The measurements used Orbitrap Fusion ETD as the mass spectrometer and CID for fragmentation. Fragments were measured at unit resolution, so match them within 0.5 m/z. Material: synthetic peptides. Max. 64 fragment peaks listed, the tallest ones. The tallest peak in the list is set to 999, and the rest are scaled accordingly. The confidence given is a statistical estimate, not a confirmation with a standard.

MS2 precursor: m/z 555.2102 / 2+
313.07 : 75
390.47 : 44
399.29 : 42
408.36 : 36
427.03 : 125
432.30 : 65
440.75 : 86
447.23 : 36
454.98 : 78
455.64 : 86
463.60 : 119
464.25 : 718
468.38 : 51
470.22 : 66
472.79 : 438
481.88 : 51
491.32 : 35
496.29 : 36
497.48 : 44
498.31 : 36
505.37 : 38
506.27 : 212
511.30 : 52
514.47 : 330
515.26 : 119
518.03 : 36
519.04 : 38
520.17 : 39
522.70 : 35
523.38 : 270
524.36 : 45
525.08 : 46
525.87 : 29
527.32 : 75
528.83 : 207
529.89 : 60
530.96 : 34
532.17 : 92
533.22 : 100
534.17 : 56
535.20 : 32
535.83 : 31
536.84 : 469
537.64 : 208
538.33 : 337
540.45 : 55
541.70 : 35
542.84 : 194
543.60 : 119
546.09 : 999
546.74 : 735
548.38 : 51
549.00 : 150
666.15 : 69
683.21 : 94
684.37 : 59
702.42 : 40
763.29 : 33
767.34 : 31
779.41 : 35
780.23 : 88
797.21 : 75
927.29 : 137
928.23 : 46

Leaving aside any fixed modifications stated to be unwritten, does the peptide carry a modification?
Yes: carbamidomethylation on C2 and oxidation on M7.

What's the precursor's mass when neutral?
1108.406 Da = 2 × (m/z − 1.00728).

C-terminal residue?
Phenylalanine (F).

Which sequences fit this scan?
QC[Carbamidomethyl]HEQNM[Oxidation]F 99%

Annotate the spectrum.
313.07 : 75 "y2"
390.47 : 44 "n/a"
399.29 : 42 "n/a"
408.36 : 36 "n/a"
427.03 : 125 "y3"
432.30 : 65 "n/a"
440.75 : 86 "n/a"
447.23 : 36 "n/a"
454.98 : 78 "n/a"
455.64 : 86 "n/a"
463.60 : 119 "n/a"
464.25 : 718 "n/a"
468.38 : 51 "n/a"
470.22 : 66 "n/a"
472.79 : 438 "b7^2+"
481.88 : 51 "n/a"
491.32 : 35 "n/a"
496.29 : 36 "n/a"
497.48 : 44 "n/a"
498.31 : 36 "n/a"
505.37 : 38 "n/a"
506.27 : 212 "n/a"
511.30 : 52 "n/a"
514.47 : 330 "n/a"
515.26 : 119 "n/a"
518.03 : 36 "n/a"
519.04 : 38 "n/a"
520.17 : 39 "n/a"
522.70 : 35 "n/a"
523.38 : 270 "n/a"
524.36 : 45 "n/a"
525.08 : 46 "n/a"
525.87 : 29 "n/a"
527.32 : 75 "n/a"
528.83 : 207 "n/a"
529.89 : 60 "n/a"
530.96 : 34 "n/a"
532.17 : 92 "n/a"
533.22 : 100 "n/a"
534.17 : 56 "n/a"
535.20 : 32 "n/a"
535.83 : 31 "n/a"
536.84 : 469 "n/a"
537.64 : 208 "n/a"
538.33 : 337 "n/a"
540.45 : 55 "n/a"
541.70 : 35 "n/a"
542.84 : 194 "n/a"
543.60 : 119 "n/a"
546.09 : 999 "parent-H2O^2+"
546.74 : 735 "n/a"
548.38 : 51 "n/a"
549.00 : 150 "n/a"
666.15 : 69 "n/a"
683.21 : 94 "b5"
684.37 : 59 "n/a"
702.42 : 40 "n/a"
763.29 : 33 "n/a"
767.34 : 31 "n/a"
779.41 : 35 "b6-H2O"
780.23 : 88 "b6-NH3"
797.21 : 75 "b6"
927.29 : 137 "b7-NH3"
928.23 : 46 "b7-NH3 isotope"

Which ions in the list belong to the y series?
y2 and y3.